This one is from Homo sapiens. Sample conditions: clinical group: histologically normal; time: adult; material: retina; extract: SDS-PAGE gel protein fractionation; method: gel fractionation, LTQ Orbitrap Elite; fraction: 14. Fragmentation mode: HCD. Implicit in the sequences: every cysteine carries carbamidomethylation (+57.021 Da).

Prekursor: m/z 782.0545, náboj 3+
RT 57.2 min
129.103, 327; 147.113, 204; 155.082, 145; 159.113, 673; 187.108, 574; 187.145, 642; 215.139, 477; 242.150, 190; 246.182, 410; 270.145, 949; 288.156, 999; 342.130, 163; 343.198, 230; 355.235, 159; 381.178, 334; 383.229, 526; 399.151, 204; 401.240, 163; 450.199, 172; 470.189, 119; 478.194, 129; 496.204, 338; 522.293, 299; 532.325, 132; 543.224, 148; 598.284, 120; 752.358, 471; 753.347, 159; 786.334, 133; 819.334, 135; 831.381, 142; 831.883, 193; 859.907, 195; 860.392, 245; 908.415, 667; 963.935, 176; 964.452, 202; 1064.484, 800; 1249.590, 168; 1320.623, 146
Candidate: SVTLQPGPEDAGKPCGIDFEVK - highly likely
Bonds covered: 7 of 21
Organism: Homo sapiens
Residues the ladder does not order: S1-V2, Q5-P6, G7-D18, F19-E20
Marked peaks:
* 288.156 = b3
* 270.145 = b3-H2O
* 159.113 = a2
* 187.145 = internal TL-CO
* 187.108 = b2
* 383.229 = b4-H2O
* 215.139 = internal TL
* 246.182 = y2
* 496.204 = internal PGPED
* 381.178 = internal PGPE
* 129.103 = y1-H2O
* 522.293 = y4
* 343.198 = internal TLQ
* 147.113 = y1
* 399.151 = internal GPED
* 859.907 = y16++
* 242.150 = internal LQ
* 342.130 = internal PED
* 401.240 = b4
* 543.224 = internal PCGID
* 155.082 = internal PG
* 598.284 = internal PEDAGK
* 470.189 = internal PEDAG